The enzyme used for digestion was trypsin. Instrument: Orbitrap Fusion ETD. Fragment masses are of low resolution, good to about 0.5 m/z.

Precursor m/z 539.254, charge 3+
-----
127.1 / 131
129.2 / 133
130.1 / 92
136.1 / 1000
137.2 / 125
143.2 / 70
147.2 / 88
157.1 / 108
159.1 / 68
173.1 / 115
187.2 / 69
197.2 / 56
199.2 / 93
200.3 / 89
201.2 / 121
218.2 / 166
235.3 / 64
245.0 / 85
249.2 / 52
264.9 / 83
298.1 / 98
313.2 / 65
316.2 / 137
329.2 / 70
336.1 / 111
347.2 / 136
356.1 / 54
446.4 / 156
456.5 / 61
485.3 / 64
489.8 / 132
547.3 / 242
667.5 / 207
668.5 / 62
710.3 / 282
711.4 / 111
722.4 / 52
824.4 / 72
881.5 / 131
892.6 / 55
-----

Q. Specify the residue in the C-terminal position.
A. Lysine, written K.

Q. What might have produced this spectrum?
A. GDYAADEALYTVEAK (confidence 0.99)

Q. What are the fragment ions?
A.
ion	m/z
y1 +K	147.2
y2 +A	218.2
y3 +E	347.2
y4 +V	446.4
y5 +T	547.3
y6 +Y	710.3
b2 +GD	173.1
b3 +Y	336.1
y1-H2O	129.2
y2-NH3	201.2
y3-H2O	329.2
imm Y	136.1
y6 isotope	711.4

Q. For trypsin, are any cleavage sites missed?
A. No missed sites.